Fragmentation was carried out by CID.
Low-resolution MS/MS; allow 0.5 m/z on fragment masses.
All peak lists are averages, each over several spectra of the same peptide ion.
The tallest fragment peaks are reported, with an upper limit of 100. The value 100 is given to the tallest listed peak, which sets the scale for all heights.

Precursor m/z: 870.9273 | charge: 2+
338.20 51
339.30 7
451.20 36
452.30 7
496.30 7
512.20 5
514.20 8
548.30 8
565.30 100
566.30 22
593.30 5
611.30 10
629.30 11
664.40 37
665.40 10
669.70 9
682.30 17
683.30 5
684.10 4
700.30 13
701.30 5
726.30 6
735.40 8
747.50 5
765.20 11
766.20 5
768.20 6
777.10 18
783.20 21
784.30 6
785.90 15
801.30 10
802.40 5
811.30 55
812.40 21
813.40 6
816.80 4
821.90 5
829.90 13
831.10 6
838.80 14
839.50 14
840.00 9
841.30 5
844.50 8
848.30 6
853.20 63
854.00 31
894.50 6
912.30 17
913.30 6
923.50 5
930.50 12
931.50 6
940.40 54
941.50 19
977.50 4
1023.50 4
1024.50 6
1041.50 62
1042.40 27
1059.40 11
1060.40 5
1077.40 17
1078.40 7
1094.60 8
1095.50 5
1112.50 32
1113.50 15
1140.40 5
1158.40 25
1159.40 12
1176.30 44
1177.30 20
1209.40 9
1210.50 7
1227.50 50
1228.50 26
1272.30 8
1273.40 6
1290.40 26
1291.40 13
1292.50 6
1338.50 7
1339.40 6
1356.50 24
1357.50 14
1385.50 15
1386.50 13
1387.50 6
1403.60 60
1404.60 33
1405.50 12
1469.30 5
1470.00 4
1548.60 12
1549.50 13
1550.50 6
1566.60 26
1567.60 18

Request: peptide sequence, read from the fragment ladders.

For the precursor at m/z 870.9273 in charge state 2+, the neutral mass is 1739.840 Da.

From a start of water plus a proton (19.018), the y ions read from the C-terminal end:
y2 338.20: +319.18 = a gap, perhaps R + Y
y3 451.20: +113.00 = L/I
y4 565.30: +114.10 = N
y5 664.40: +99.10 = V
y6 811.30: +146.90 = a mass that would fit F, or M(+15.99)
y7 940.40: +129.10 = E
y8 1041.50: +101.10 = T
y9 1112.50: +71.00 = A
y10 1227.50: +115.00 = D
y11 1356.50: +129.00 = E
Between the last y ion and the whole peptide (MH+): 384.35 = a gap that this step does not resolve

b ladder (N-terminus first), start = proton (1.007):
b? 514.20: +513.19 = a gap that this step does not resolve
b? 629.30: +115.10 = D
b? 700.30: +71.00 = A
b? 801.30: +101.00 = T
b? 930.50: +129.20 = E
b? 1077.40: +146.90 = a mass that would fit F, or M(+15.99)
b? 1176.30: +98.90 = V
b? 1290.40: +114.10 = N
b? 1403.60: +113.20 = L/I
b? 1566.60: +163.00 = Y
Remainder from the last b ion to MH+ minus water: 156.24 = R

These singly charged ions give only part of the sequence: [gap 384.35]EDATE[gap 146.90]VNLYR. L = Leu or Ile.

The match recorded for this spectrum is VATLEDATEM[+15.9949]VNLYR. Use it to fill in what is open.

- VATL: calculated 384.237, observed 384.35
- M[+15.9949]: calculated 147.035, observed 146.90
Whole peptide: calculated 1739.840 Da, measured 1739.840.

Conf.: 99%
Peak identities:
mz,ion
565.30,y4
1041.50,y8
1403.60,b13
811.30,y6
940.40,y7
338.20,y2
1227.50,y10
1176.30,b11
664.40,y5
451.20,y3
1404.60,b13 isotope
1112.50,y9
1042.40,y8 isotope
1566.60,b14
1228.50,y10 isotope
1290.40,b12
1158.40,b11-H2O
1356.50,y11
566.30,y4 isotope
812.40,y6 isotope
783.20,b8-H2O
1177.30,b11 isotope
941.50,y7 isotope
1567.60,b14 isotope
1077.40,b10
912.30,b9-H2O
682.30,b7-H2O
1385.50,b13-H2O
785.90,y13++
1113.50,y9 isotope
1357.50,y11 isotope
1291.40,b12 isotope
700.30,b7
1549.50,b14-NH3
1386.50,b13-H2O isotope
930.50,b9
1548.60,b14-H2O
1159.40,b11-H2O isotope
1059.40,b10-H2O
629.30,b6
801.30,b8
665.40,y5 isotope
611.30,b6-H2O
1209.40,y10-H2O
735.40,y12++
514.20,b5
496.30,b5-H2O
452.30,y3 isotope
1338.50,y11-H2O
1078.40,b10 isotope
784.30,b8-H2O isotope
913.30,b9-H2O isotope
1024.50,y8-NH3
1339.40,y11-H2O isotope
1550.50,b14-NH3 isotope
931.50,b9 isotope
1060.40,b10-H2O isotope
683.30,b7-H2O isotope
923.50,y7-NH3
701.30,b7 isotope
802.40,b8 isotope
1023.50,y8-H2O